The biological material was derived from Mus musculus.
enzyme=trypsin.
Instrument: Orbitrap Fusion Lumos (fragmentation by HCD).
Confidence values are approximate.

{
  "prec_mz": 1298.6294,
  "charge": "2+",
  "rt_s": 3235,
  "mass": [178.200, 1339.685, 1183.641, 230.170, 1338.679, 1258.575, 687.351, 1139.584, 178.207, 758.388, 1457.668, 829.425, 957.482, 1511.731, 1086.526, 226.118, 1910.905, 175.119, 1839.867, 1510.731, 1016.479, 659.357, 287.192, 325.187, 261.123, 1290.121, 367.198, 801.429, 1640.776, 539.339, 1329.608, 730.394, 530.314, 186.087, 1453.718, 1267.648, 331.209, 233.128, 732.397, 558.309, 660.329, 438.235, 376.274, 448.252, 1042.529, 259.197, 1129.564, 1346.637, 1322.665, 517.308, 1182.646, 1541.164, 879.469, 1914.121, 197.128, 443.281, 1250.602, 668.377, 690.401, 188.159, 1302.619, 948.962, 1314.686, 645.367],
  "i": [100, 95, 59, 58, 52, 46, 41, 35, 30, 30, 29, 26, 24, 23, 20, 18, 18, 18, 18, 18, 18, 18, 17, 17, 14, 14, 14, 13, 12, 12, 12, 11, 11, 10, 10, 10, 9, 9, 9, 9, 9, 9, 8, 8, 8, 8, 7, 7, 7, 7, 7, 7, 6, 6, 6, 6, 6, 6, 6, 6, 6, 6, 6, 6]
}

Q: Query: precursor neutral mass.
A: 2595.244 Da [(m/z − 1.00728) × 2].

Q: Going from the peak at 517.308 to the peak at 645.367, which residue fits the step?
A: The interval measures 128.059 and matches glutamine (Q), residue mass 128.059.

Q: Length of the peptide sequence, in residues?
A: The peptide is 23 residues long.

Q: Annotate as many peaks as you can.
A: 175.12 (y_1); 331.21 (y_3); 517.31 (y_5); 645.37 (y_6); 732.40 (y_7); 879.47 (y_8); 1042.53 (y_9); 1139.58 (y_10); 1267.65 (y_11); 1338.68 (y_12); 1453.72 (y_13); 1510.73 (y_14); 287.19 (b_1); 558.31 (b_4); 687.35 (b_5); 758.39 (b_6); 829.43 (b_7); 957.48 (b_8); 1086.53 (b_9); 1258.58 (b_11); 1329.61 (b_12); 1457.67 (b_13); 259.20 (a_1); 443.28 (a_3); 530.31 (a_4); 659.36 (a_5); 730.39 (a_6); 801.43 (a_7); 1290.12 (parent-NH3++); 226.12 (int. QP); 233.13 (int. PY-CO); 261.12 (int. PY); 230.17 (cleaved tag); 1511.73 (y_14 isotope)

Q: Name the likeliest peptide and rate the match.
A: {"(tmt)-GPSSEAAQEGDAQPYFSQSVGVR": "secure"}

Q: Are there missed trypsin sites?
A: No missed sites.

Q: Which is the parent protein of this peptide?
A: Protein transport protein Sec16A (Sec16a, E9QAT4), residues 419 to 441.

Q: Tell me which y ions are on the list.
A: y1, y3, y5, y6, y7, y8, y9, y10, y11, y12, y13 and y14.